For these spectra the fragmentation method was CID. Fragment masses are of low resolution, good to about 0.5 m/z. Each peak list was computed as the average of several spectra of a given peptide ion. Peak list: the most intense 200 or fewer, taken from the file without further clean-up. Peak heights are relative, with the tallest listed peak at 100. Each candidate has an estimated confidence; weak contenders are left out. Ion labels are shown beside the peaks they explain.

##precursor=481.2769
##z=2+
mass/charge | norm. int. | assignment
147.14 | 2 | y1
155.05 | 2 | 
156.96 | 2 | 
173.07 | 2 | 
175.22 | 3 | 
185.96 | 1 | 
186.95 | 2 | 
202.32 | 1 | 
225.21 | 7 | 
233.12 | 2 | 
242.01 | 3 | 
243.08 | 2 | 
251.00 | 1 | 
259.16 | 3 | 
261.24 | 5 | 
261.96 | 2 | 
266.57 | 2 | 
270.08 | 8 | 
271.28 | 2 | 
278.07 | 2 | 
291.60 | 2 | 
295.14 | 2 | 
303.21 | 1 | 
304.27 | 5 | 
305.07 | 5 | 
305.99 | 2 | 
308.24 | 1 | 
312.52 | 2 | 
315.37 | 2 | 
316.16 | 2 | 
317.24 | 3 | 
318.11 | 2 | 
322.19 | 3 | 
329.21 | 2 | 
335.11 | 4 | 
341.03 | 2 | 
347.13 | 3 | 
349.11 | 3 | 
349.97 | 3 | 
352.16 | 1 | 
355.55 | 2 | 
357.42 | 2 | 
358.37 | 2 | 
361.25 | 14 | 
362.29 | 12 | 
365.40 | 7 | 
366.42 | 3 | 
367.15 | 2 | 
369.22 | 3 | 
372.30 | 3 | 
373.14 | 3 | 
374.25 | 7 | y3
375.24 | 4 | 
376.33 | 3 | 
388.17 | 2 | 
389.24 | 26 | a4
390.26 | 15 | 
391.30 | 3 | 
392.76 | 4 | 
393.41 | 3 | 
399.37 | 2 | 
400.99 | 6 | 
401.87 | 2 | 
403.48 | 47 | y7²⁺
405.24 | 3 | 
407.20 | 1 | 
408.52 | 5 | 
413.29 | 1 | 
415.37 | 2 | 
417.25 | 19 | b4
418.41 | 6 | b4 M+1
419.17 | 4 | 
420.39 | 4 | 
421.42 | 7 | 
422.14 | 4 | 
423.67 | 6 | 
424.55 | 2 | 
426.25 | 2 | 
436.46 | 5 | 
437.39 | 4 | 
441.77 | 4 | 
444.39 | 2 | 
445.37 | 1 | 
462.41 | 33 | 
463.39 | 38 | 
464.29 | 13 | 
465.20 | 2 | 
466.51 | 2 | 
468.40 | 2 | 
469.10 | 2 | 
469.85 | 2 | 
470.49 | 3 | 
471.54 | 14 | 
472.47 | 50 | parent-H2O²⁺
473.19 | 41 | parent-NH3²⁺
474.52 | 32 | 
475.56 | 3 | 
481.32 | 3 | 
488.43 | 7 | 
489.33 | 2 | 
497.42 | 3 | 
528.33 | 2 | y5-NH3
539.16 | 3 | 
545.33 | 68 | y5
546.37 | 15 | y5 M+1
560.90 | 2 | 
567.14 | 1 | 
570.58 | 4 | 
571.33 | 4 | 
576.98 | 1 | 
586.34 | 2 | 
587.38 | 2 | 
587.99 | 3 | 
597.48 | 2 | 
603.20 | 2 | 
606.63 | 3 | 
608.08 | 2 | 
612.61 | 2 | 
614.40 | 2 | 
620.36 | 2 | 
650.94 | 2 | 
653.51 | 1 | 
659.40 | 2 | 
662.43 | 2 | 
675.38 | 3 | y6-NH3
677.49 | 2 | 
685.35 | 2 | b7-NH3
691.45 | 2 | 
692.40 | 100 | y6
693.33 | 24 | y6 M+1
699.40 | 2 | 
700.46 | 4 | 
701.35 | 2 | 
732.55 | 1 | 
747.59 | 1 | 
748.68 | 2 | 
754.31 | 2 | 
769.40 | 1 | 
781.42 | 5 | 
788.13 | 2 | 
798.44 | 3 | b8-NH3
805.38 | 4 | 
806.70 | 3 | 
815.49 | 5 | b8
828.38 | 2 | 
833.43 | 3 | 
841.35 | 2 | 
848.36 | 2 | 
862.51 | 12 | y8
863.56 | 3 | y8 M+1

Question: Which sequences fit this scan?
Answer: VGIFGNNIK
Estimated confidence: almost certain, 99%
Other possibilities: none in contention